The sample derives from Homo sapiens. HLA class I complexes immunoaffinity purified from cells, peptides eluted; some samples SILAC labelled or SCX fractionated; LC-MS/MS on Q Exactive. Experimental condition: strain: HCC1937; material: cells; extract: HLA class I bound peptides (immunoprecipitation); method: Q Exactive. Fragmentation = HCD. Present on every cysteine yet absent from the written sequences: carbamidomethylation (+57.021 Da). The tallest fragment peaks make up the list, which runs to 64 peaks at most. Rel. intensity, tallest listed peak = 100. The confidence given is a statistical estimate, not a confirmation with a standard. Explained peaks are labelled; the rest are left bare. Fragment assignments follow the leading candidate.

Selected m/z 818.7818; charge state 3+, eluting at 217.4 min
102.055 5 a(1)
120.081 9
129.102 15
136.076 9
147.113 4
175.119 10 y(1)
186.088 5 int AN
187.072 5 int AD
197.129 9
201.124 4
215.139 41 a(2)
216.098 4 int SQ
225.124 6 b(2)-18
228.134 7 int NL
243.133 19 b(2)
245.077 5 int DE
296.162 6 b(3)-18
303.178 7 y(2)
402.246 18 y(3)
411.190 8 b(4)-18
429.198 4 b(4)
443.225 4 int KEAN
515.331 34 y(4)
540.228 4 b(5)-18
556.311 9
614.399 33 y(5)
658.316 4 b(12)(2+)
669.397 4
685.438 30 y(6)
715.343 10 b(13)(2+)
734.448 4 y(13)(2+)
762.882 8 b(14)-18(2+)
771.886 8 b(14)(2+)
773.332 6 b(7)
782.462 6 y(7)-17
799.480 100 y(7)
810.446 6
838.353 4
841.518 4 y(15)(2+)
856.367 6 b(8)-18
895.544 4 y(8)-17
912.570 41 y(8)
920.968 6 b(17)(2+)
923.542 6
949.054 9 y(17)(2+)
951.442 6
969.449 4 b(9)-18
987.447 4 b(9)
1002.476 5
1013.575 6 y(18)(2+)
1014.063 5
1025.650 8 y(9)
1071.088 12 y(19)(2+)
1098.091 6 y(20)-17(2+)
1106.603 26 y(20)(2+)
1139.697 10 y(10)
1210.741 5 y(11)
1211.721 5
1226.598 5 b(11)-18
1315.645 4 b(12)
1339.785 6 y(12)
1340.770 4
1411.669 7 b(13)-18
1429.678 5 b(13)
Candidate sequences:
- ELADESQTLKEANLLNAVIVQR	high, 99%
Calculated monoisotopic mass: 2453.3126 Da
Error: +4.5 ppm
Intensity explained: 85%
Bond coverage: 18 of 21
From protein: NSFL1 cofactor p47 (NSFL1C, Q9UNZ2)
Residues the ladder does not order: E1-L2, S6-Q7, T8-L9